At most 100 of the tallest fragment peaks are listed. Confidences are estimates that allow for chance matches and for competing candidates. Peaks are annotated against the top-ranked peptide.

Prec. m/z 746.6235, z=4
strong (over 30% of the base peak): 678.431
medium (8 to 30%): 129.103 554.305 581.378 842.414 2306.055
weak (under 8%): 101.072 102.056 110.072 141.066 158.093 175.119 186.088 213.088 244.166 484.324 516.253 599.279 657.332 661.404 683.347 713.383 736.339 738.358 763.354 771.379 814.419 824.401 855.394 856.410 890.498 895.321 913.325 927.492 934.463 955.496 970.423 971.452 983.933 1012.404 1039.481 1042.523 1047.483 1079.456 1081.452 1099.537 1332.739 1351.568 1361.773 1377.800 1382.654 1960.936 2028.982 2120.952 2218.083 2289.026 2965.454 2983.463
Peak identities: y1 (175.119), y4 (484.324), y5 (581.378), y6 (678.431), y19 (2028.982), b2 (186.088), b5 (516.253), b8 (771.379), b9 (842.414), b10 (955.496), b11 (1042.523), b12 (1099.537), b21^2+ (1047.483), b23 (2306.055), y6-NH3 (661.404), y17-NH3^2+ (934.463), b9-H2O (824.401), b23-NH3 (2289.026), a2 (158.093), a9 (814.419), p (2983.463), PD internal (213.088), imm Q (101.072), imm H (110.072)
Peptide matches:
  NASSRPASAISGQNNN(deam)HSGNKPDPPPVLR | long shot
  NASSRPASAISGQNN(deam)NHSGNKPDPPPVLR | long shot
  NASSRPASAISGQNNNHSGN(deam)KPDPPPVLR | long shot
  NASSRPASAISGQN(deam)NNHSGNKPDPPPVLR | long shot
The peaks do not settle the modification site.
From protein: Ensconsin (MAP7, Q14244) | Residues: 34-62

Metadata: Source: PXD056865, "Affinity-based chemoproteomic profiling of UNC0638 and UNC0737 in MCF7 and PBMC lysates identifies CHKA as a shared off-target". Sample: Homo sapiens. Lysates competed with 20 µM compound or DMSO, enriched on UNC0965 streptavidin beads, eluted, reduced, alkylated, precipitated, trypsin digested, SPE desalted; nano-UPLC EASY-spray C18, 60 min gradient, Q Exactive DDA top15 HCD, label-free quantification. Sample conditions: strain: MCF7; material: whole cell lysate; extract: affinity pull-down on immobilised UNC0965 (biotinylated UNC0638). Cleavage enzyme: trypsin. The instrument used was Q Exactive. Note that fragments of known charge are reported as if singly charged.